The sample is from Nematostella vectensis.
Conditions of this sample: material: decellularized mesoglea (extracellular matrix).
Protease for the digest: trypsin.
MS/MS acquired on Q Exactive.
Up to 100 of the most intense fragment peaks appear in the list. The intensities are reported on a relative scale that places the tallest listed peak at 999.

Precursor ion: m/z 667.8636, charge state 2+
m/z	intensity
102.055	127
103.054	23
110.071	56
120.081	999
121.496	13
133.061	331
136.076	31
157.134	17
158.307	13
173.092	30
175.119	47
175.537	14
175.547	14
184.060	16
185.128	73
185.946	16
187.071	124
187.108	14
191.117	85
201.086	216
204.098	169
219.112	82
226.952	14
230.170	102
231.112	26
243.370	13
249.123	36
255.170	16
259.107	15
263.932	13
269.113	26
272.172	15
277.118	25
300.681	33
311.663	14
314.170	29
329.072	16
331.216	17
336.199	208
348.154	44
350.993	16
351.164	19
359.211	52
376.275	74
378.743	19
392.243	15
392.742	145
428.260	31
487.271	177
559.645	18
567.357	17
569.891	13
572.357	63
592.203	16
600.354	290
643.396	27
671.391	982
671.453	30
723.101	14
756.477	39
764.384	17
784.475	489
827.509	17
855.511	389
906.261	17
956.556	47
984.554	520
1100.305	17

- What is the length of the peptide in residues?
  10 amino acid residues.

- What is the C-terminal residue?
  Asparagine, symbol N.

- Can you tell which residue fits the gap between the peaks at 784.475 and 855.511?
  A difference of 71.036 is observed; it matches alanine (A), residue mass 71.037.

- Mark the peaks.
  133.061 -> y1 +N; 204.098 -> y2 +A; 351.164 -> y3 +F; 359.211 -> b1 +(+229.16)-E; 487.271 -> b2 +Q; 600.354 -> b3 +L; 671.391 -> b4 +A; 784.475 -> b5 +I; 855.511 -> b6 +A; 984.554 -> b7 +E; 187.071 -> y2-NH3; 331.216 -> a1; 572.357 -> a3; 643.396 -> a4; 756.477 -> a5; 956.556 -> a7; 157.134 -> int. LA-CO; 173.092 -> int. AE-CO; 185.128 -> int. LA; 191.117 -> int. FA-CO; 201.086 -> int. AE; 219.112 -> int. FA; 249.123 -> int. EF-CO; 259.107 -> int. EF-H2O; 277.118 -> int. EF; 314.170 -> int. IAE; 348.154 -> int. AEF; 102.055 -> immonium E; 120.081 -> immonium F; 230.170 -> tag ion

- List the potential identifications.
  #1 (+229.16)-EQLAIAEFAN, probability 99%

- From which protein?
  T-complex protein 1 subunit alpha (NEMVEDRAFT_v1g109595, A7S924), residues 384 to 393.

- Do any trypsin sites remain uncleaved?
  No site was missed.

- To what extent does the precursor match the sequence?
  Theoretical m/z 667.8613; mass error +3.4 ppm.